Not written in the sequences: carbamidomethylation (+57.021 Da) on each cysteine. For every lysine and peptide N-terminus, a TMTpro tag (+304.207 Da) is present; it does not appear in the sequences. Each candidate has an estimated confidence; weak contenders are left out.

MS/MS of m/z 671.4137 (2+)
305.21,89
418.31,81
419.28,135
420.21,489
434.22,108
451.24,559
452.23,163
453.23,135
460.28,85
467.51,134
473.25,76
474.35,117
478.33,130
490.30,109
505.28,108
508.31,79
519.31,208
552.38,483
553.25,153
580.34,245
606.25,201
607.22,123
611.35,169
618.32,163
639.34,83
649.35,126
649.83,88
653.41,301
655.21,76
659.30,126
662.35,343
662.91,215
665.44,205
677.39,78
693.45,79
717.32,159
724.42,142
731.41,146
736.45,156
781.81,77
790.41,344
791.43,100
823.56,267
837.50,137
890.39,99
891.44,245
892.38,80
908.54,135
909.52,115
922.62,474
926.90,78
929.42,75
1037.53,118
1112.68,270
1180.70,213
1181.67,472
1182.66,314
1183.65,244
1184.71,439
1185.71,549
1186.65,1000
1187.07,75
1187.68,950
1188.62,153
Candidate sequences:
1. DVSALTK | 0.99
Mass error: -2.4 ppm
Matched intensity: 35%
Bonds covered: 6 of 6
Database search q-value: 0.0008
From protein: RNA-binding protein PNO1 (PNO1, Q9NRX1)
Residues: 126-132
Organism: Homo sapiens
Stretches of unproven order: none
Interpreted peaks:
451.24  y1
420.21  b1
552.38  y2
922.62  y6
790.41  b5
662.35  precursor-H2O^2+
823.56  y5
891.44  b6
519.31  b2
665.44  y3
606.25  b3
452.23  y1 isotope
736.45  y4
553.25  y2 isotope
649.35  a4
659.30  b4-H2O
791.43  b5 isotope
892.38  b6 isotope
677.39  b4

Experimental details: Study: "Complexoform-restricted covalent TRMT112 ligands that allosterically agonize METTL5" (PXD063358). The sample comes from Homo sapiens. Recorded for this sample: strain: Ramos; material: cells; extract: streptavidin enrichment of probe-labelled proteins (protein-directed ABPP); method: TMT multiplex, MS3, Orbitrap; multiplexed conditions: DMSO or competitors FWG-1A, FWG-1B, FWG-2A, FWG-2B (50 µM, 3 h) followed by alkyne probes FWG-3A, FWG-3B, FWG-4A, FWG-4B (10 µM, 1 h); fraction: 07. The proteins had been digested by trypsin. Fragmentation: CID. Fragment tolerance: 0.5 m/z.